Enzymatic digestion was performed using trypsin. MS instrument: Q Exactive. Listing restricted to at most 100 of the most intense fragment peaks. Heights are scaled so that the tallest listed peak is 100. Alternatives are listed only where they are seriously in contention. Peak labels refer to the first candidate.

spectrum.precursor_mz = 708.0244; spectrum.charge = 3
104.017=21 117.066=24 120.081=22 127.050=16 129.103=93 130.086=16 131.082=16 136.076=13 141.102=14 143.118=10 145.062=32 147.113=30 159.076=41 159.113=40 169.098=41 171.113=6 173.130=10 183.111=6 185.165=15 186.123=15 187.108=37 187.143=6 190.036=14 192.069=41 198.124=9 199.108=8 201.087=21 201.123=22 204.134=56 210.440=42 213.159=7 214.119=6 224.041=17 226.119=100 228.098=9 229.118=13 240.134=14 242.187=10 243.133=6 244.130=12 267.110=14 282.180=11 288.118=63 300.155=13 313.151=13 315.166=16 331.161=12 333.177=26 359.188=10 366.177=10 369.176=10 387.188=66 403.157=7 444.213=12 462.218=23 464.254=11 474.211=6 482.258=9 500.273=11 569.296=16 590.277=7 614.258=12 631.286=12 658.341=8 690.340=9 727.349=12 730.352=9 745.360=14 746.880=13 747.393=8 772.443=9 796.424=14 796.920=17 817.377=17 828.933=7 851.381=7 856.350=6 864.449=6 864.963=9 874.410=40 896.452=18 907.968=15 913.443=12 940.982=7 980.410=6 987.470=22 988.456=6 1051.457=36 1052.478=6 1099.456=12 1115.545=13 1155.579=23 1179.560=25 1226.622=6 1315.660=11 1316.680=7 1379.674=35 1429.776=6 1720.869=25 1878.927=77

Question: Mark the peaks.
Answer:
117.066: a2+
127.050: b2-H2O+
129.103: y1-H2O+
130.086: y1-NH3+
145.062: b2+
147.113: y1+
186.123: y2-H2O+
187.108: y2-NH3+
204.134: y2+
226.119: b3-H2O+
244.130: b3+
288.118: internal SAE
300.155: internal AEV
313.151: b4-H2O+
315.166: y3-H2O+
331.161: b4+
333.177: y3+
387.188: internal VSAE
444.213: y4-H2O+
462.218: y4+
590.277: y10++
658.341: y6-CH4SO+
690.340: y12++
746.880: y13++
796.424: y14++
796.920: y14++ 13C
851.381: y7+
896.452: y16++
980.410: y8+
1051.457: y9+
1179.560: y10+
1379.674: y12+
1720.869: y15+
1878.927: y17+

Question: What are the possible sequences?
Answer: GSVSAEVISLKAEEM[+15.9949]IEEGK [99%]

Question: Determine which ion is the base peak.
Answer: For m/z 226.119, the assignment is b3-H2O+: the first 3 residues (GSV), charge 1+ after loss of water.

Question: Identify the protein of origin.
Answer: Transaldolase (tal, P19669), residues 53 to 72.